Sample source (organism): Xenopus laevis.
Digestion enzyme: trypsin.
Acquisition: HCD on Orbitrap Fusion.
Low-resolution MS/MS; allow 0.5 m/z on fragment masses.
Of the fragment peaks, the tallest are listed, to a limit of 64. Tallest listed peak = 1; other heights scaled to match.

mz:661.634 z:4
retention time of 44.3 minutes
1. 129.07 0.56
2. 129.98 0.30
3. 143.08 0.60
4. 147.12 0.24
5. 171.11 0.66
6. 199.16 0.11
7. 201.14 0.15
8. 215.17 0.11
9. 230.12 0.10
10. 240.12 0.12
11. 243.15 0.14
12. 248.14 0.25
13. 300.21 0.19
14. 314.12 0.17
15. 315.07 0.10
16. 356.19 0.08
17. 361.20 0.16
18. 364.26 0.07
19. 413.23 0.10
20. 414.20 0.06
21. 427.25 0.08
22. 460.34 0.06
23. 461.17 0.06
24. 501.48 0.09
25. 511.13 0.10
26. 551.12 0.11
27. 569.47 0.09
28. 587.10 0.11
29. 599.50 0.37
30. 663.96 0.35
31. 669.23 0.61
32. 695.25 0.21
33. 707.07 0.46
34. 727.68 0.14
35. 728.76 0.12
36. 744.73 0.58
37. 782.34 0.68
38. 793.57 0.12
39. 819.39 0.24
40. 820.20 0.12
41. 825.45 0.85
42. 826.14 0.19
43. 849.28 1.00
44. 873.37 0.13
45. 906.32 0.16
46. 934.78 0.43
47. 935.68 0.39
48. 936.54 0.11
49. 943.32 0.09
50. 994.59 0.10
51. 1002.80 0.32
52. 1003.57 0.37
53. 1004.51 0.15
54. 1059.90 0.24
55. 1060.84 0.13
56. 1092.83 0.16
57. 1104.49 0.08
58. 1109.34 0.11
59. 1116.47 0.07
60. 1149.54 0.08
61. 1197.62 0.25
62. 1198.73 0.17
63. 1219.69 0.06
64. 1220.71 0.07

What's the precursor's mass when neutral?
2642.507 Da, found by subtracting 1.00728 from the m/z and multiplying the difference by 4.

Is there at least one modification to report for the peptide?
Negative.

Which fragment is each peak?
147.12 [y1 +K] | 248.14 [y2 +T] | 361.20 [y3 +L] | 460.34 [y4 +V] | 873.37 [y8] | 501.48 [y9²⁺ +K] | 551.12 [y10²⁺ +V] | 1197.62 [y11 +P] | 599.50 [y11²⁺] | 906.32 [y16²⁺] | 934.78 [y17²⁺ +G] | 1002.80 [y18²⁺ +H] | 669.23 [y18³⁺] | 1059.90 [y19²⁺ +L] | 707.07 [y19³⁺] | 1116.47 [y20²⁺ +I] | 744.73 [y20³⁺] | 782.34 [y21³⁺ +L] | 825.45 [y22³⁺ +E] | 171.11 [b2 +VA] | 300.21 [b3 +E] | 413.23 [b4 +L] | 1092.83 [b20²⁺] | 129.07 [y1-H2O] | 230.12 [y2-H2O] | 143.08 [a2]

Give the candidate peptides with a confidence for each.
VAELILHGQEVEKPVKDQAVVLTK - 99%

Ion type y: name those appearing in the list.
y1, y2, y3, y4, y8, y9, y10, y11, y16, y17, y18, y19, y20, y21 and y22.

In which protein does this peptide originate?
protein NOXP20 isoform X1 (fam114a1.L, A0A1L8HTP8), residues 428 to 451.

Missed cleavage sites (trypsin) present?
1 left uncut: after K16.

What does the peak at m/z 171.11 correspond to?
That peak, m/z 171.11, is b2: the first 2 residues (VA), charge 1+.